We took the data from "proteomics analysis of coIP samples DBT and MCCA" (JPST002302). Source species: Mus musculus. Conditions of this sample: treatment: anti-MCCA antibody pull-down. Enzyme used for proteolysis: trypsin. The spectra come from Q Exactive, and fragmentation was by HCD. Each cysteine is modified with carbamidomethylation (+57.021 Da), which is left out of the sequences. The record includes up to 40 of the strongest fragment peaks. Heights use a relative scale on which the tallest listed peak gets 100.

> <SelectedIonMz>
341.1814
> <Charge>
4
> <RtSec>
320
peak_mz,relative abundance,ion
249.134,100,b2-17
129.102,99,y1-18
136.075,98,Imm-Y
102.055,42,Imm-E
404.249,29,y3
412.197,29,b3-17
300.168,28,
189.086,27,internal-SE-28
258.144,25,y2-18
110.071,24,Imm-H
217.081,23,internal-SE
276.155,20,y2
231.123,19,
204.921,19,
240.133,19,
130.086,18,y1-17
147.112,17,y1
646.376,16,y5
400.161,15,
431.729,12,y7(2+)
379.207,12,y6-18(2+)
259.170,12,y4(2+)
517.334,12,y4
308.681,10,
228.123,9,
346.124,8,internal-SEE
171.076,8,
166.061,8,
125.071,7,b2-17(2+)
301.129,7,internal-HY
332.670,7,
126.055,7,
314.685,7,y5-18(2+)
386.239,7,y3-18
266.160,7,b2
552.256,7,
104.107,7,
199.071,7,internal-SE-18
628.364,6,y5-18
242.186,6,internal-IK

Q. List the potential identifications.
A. KHYASEEIKEK (0.99)

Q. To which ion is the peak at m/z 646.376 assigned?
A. Peak m/z 646.376 -> y5: the last 5 residues (EIKEK), charge 1+.

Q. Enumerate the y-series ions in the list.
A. y1, y2, y3, y4, y5 and y7.

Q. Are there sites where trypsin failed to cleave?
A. 2 found, after K1 and K9.

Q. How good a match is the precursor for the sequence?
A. Computed m/z 341.1819, giving -1.6 ppm error.